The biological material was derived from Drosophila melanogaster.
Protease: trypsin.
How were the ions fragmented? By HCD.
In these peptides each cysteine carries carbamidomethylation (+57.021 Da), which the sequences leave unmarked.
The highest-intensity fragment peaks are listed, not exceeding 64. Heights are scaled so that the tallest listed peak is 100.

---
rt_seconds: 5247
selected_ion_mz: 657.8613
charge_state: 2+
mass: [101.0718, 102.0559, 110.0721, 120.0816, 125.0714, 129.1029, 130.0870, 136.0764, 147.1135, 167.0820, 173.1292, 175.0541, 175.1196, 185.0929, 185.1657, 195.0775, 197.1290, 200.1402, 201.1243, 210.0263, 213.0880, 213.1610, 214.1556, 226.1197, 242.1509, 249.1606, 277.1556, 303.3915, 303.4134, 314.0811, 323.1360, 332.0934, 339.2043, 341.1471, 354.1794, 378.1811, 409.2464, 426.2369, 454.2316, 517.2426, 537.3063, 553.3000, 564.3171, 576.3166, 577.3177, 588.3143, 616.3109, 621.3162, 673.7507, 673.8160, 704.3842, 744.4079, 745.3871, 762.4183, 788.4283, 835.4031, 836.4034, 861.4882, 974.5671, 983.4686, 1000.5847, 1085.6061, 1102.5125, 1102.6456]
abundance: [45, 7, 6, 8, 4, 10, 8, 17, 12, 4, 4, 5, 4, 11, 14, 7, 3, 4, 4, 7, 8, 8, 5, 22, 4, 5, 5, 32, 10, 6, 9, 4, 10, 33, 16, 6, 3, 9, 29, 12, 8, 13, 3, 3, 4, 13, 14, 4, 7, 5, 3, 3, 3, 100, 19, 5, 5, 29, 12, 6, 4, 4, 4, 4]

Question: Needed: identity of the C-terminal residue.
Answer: K (lysine).

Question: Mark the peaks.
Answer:
- immonium Q, 101.0718
- y1-H2O, 129.1029
- y1-NH3, 130.0870
- immonium Y, 136.0764
- y1, 147.1135
- a2, 185.0929
- int. LV-CO, 185.1657
- b2-H2O, 195.0775
- int. VP, 197.1290
- b2, 213.0880
- int. LV, 213.1610
- int. QL-CO, 214.1556
- int. PQ, 226.1197
- int. QL, 242.1509
- b3-H2O, 323.1360
- int. PQL, 339.2043
- b3, 341.1471
- int. PQQ, 354.1794
- y3, 409.2464
- a4, 426.2369
- b4, 454.2316
- int. PQQY, 517.2426
- y4, 537.3063
- b5, 553.3000
- int. PQQYV, 616.3109
- y6-NH3, 745.3871
- y6, 762.4183
- y7, 861.4882
- y8, 974.5671
- y9-NH3, 1085.6061

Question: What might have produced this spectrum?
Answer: DPQLVPQQYVK (confidence 0.99)